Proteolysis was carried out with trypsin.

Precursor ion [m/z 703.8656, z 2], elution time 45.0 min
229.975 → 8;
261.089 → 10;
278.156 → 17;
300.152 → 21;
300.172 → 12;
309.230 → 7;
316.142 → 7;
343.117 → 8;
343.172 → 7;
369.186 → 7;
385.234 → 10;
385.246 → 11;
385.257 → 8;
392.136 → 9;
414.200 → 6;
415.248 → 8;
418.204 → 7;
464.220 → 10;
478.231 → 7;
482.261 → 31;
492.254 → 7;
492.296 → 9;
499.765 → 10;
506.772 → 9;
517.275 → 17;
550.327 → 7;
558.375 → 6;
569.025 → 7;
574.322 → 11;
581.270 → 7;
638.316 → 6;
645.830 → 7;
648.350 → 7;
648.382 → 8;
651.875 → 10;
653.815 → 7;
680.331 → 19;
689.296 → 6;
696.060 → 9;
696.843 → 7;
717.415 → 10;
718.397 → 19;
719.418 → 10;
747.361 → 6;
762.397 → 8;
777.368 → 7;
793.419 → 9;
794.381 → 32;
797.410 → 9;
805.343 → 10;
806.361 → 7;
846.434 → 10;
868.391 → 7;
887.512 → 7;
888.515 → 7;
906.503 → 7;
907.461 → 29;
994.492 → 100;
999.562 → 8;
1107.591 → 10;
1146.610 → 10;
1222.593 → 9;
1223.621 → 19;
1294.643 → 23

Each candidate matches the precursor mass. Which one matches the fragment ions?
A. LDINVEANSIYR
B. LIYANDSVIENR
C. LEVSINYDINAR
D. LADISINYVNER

Answer: D
Count of matched b and y ions: 0 for A, 2 for B, 0 for C and 9 for D.

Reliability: 99%
Explained peaks: b3+ 300.152 | y3+ 418.204 | int(SINY) 478.231 | b5-H2O+ 482.261 | y4+ 517.275 | y11-H2O++ 638.316 | y5+ 680.331 | y6-NH3+ 777.368 | y6+ 794.381 | y7+ 907.461 | y8+ 994.492 | y9+ 1107.591 | y10+ 1222.593